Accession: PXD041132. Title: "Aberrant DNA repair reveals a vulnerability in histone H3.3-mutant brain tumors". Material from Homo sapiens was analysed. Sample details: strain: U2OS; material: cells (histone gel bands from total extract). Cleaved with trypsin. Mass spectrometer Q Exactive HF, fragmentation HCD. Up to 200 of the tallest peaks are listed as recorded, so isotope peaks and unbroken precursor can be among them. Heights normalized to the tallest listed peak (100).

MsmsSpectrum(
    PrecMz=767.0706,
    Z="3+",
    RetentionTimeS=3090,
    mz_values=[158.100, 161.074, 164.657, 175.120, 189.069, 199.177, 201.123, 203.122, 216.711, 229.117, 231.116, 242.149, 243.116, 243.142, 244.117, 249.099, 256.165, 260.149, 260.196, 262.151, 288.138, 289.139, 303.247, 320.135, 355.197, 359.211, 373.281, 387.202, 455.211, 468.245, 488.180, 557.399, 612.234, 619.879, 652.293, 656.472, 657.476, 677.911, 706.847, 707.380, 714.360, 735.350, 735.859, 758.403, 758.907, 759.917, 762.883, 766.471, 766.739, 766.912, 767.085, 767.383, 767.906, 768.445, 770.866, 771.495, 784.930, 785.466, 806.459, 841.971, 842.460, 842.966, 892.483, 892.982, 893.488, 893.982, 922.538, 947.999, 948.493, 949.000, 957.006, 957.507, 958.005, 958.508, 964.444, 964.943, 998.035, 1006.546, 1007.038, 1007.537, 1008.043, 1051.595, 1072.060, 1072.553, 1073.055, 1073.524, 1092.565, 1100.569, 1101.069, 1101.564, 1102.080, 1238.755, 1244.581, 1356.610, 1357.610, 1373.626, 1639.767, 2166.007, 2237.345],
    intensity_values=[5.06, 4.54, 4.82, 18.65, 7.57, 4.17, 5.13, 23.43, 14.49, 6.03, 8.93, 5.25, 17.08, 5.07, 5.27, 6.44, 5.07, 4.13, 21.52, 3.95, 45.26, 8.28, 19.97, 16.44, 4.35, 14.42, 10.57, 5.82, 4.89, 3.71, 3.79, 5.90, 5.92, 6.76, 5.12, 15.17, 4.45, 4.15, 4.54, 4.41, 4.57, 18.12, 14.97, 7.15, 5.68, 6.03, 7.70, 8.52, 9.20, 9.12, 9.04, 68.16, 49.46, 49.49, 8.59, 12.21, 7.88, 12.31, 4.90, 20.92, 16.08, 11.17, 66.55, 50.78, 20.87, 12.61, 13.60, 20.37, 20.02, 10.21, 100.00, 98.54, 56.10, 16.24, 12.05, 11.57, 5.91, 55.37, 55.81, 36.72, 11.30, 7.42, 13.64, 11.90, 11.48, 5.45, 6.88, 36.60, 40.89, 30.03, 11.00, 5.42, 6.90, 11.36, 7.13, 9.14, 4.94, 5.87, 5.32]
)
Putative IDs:
1) VGMVETNSQDRPVDDVK(+56.03)IIK (prob. 85%)
Modified residues: propionylation on K17 | Theoretical neutral mass: 2298.1889 Da | Error: +0.4 ppm | Intensity explained: 56% | Bonds covered: 13 of 19 | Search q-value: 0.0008 | From protein: Peptidyl-prolyl cis-trans isomerase-like 1 (PPIL1, Q9Y3C6) | Species: Homo sapiens | Neutral mass: 2298.190 Da | Order taken from the database: S8-D10, R11-D14, I19-K20
Assignments:
ion	m/z
y2	260.20
y3	373.28
y4	557.40
y5	656.47
y6	771.50
y10	1238.76
y10++	619.88
y13++	784.93
y14++	841.97
y15++	892.48
y16++	957.01
y17++	1006.55
y18++	1072.06
y19++	1100.57
b3	288.14
b4	387.20
y16-H2O++	948.00
y17-NH3++	998.04
a4	359.21
internal GM-CO	161.07
internal GM	189.07
internal VE-CO	201.12
internal MV-CO	203.12
internal VE	229.12
internal MV	231.12
b3 iso1	289.14
y5 iso1	657.48
y15++ iso1	892.98
y15++ iso2	893.49
y15++ iso3	893.98
y16-H2O++ iso1	948.49
y16-H2O++ iso2	949.00
y16++ iso1	957.51
y16++ iso2	958.01
y16++ iso3	958.51
y18++ iso1	1072.55
y18++ iso2	1073.06
y19++ iso1	1101.07
y19++ iso2	1101.56